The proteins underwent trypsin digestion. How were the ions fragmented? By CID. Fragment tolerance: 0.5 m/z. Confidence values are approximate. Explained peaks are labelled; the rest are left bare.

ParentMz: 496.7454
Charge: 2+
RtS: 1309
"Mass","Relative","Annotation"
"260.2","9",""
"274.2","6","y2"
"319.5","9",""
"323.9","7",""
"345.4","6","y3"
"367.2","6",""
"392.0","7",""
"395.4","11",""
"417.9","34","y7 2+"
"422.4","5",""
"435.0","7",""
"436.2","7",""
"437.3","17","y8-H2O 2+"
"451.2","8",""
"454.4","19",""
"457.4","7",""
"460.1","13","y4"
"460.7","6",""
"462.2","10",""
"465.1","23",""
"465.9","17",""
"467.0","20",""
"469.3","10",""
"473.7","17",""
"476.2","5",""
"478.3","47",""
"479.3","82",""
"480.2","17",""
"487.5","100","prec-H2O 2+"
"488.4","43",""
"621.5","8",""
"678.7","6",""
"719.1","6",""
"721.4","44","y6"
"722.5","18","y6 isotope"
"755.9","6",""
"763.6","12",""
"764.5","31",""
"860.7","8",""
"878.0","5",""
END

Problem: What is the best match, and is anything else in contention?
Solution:
- TGINM(+15.99)DAVR: 98%

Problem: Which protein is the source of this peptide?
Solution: UPF0210 protein SAMN02745229_00422 (SAMN02745229_00422, A0A1M5SWC4, Butyrivibrio fibrisolvens), residues 157 to 165 (not unique: other genes encoding it, 1).